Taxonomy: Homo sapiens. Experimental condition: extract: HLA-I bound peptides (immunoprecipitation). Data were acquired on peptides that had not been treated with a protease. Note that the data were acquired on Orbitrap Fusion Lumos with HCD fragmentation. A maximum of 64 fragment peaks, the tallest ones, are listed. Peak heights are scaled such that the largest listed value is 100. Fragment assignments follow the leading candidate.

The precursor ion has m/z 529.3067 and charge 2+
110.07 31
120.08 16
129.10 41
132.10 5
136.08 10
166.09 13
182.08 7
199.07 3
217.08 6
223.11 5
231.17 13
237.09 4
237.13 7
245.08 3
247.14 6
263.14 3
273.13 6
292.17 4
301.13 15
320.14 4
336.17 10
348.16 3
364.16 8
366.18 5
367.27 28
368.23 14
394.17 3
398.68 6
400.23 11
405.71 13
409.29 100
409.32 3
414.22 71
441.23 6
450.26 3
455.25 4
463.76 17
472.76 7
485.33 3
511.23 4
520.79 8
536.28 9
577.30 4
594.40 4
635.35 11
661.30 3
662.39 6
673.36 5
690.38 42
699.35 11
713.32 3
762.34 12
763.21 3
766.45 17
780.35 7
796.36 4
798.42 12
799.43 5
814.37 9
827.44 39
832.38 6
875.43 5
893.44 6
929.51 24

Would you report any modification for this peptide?
None to report.

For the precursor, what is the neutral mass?
(m/z − 1.00728) × 2 = 1056.599 Da.

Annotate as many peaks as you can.
immonium H at 110.07, y1 at 132.10, immonium Y at 136.08, y2 at 231.17, int HV at 237.13, b2 at 292.17, y3 at 368.23, b7-NH3 2+ at 405.71, b7 2+ at 414.22, b8-NH3 2+ at 455.25, b8 2+ at 463.76, precursor-NH3 2+ at 520.79, b5 at 577.30, y5 at 594.40, a6 at 662.39, b6-NH3 at 673.36, b6 at 690.38, y7 at 766.45, b7 at 827.44, y8 at 929.51

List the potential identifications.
{"KYGDILHVI": "99%"}

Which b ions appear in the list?
b2, b5, b6, b7 and b8.

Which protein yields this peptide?
Disks large homolog 2 (DLG2, Q15700), residues 563 to 571.

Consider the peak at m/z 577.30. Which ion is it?
For m/z 577.30, the assignment is b5: the first 5 residues (KYGDI), charge 1+.